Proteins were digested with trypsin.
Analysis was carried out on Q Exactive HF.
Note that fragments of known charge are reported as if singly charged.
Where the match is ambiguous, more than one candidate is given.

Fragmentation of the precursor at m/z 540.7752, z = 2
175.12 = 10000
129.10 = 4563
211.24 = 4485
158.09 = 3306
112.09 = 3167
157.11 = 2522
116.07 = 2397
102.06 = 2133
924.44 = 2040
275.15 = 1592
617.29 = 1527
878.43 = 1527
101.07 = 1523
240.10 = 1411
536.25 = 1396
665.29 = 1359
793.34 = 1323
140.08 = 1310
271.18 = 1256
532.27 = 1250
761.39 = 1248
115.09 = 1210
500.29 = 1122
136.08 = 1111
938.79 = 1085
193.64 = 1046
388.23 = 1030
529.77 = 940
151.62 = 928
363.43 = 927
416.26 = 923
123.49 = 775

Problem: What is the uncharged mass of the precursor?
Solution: It is 1079.536 Da, since (m/z − 1.00728) × 2 gives that value.

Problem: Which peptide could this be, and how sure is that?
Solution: RYSEEQIR (0.99)

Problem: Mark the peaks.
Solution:
| m/z | ion |
|---|---|
| 101.07 | Imm-Q |
| 102.06 | Imm-E |
| 112.09 | Imm-R-NH3 |
| 136.08 | Imm-Y |
| 157.11 | y1-H2O |
| 158.09 | y1-NH3 |
| 175.12 | y1 |
| 271.18 | y2-NH3 |
| 416.26 | y3 |
| 532.27 | prec-NH3++ |
| 536.25 | b4 |
| 665.29 | b5 |
| 761.39 | y6 |
| 793.34 | b6 |
| 924.44 | y7 |

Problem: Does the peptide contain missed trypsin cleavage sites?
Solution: The chain stayed uncut after R1, which makes 1.